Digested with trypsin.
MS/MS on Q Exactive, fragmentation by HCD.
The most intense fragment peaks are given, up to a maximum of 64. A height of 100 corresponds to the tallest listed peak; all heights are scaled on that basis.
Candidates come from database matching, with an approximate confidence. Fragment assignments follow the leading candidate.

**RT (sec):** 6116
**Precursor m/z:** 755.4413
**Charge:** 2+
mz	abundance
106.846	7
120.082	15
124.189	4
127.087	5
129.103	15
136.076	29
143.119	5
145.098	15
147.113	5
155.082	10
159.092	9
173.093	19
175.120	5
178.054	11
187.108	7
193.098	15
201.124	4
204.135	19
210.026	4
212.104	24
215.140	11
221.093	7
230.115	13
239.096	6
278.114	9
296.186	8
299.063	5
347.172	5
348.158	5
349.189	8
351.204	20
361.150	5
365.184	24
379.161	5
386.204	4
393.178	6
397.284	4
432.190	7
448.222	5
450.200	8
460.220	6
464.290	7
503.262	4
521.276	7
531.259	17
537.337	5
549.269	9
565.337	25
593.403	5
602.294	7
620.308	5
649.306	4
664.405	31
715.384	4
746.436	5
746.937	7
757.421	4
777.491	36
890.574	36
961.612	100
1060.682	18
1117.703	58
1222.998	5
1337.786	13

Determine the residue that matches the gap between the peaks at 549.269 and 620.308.
The spacing comes out at 71.039. That corresponds to alanine (A), residue mass 71.037.

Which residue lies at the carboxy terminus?
Lysine, symbol K.

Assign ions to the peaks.
120.082 = Imm-F; 129.103 = y1-H2O; 136.076 = Imm-Y; 145.098 = a2; 147.113 = y1; 155.082 = b2-H2O; 173.093 = b2; 187.108 = y2-NH3; 193.098 = internal GY-CO; 201.124 = internal VT; 204.135 = y2; 212.104 = b3-H2O; 215.140 = internal TL; 221.093 = internal GY; 230.115 = b3; 278.114 = internal GYG; 351.204 = y3; 365.184 = a4; 379.161 = internal TGYG; 393.178 = b4; 397.284 = internal VALL; 432.190 = b5-H2O; 450.200 = b5; 464.290 = y4; 521.276 = a6; 531.259 = b6-H2O; 549.269 = b6; 565.337 = y5; 602.294 = b7-H2O; 620.308 = b7; 664.405 = y6; 715.384 = b8-H2O; 746.436 = prec-H2O++; 746.937 = prec-H2O++ 13C; 777.491 = y7; 890.574 = y8; 961.612 = y9; 1060.682 = y10; 1117.703 = y11; 1337.786 = y13

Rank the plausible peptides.
1. ATGYGVALLVTLFGK 99%

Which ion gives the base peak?
The identity of the m/z 961.612 peak is y9: the last 9 residues (ALLVTLFGK), charge 1+.